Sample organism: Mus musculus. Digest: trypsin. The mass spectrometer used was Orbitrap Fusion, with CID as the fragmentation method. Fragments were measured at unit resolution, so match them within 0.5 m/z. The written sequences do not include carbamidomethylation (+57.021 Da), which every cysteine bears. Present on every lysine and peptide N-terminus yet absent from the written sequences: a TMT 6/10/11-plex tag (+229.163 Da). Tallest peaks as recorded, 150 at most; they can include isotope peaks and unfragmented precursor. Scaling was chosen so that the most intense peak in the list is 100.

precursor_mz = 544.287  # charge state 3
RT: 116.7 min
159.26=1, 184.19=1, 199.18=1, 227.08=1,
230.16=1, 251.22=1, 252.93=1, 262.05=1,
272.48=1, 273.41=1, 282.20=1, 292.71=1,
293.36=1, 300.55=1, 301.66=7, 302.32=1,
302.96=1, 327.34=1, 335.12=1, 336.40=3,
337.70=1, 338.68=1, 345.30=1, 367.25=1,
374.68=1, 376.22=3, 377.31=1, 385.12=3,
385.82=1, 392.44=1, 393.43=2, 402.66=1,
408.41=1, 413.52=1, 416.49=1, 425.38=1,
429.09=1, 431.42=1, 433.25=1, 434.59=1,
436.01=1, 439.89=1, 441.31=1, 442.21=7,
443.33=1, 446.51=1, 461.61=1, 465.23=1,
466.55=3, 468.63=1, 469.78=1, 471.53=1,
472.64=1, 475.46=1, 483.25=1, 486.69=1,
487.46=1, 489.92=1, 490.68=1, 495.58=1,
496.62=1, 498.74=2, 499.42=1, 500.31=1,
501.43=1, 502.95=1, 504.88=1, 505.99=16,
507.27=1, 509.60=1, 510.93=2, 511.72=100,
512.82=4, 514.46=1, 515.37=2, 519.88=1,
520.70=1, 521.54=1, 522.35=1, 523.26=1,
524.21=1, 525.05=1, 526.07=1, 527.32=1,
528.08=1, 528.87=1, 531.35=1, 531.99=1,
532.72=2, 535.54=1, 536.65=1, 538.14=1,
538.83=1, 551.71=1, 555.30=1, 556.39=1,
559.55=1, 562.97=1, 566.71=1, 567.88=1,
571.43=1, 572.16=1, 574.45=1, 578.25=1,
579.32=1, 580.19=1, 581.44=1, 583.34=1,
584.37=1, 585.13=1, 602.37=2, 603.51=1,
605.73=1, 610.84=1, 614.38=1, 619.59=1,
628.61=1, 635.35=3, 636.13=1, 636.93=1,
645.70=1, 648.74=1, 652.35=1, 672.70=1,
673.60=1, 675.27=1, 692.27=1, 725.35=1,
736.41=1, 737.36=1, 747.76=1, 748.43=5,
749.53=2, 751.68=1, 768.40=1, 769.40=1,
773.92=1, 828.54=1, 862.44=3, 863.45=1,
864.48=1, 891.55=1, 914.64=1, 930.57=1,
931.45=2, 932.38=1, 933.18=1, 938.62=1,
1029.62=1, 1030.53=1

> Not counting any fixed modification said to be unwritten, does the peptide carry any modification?
Reportable modification: yes; phosphorylation on S6.

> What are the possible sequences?
YEILNS[+79.9663]PEK, probability 99%

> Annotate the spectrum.
y1+ = 376.22 | y3++ = 301.66 | y4++ = 385.12 | y5++ = 442.21 | y6++ = 498.74 | b3+ = 635.35 | b4+ = 748.43 | b5+ = 862.44 | y4-H3PO4++ = 336.40 | y5-H3PO4++ = 393.43 | b6-H3PO4+ = 931.45 | b6-H3PO4++ = 466.55 | b6-H2O++ or y7-H3PO4++ = 505.99 | parent-H3PO4+++ = 511.72 | y1+ isotope = 377.31 | b4+ isotope = 749.53 | b5+ isotope = 863.45 | b6-H3PO4+ isotope = 932.38

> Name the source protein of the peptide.
14-3-3 protein beta/alpha (Ywhab, Q9CQV8), residues 181 to 189; it is shared, with other genes numbering 1.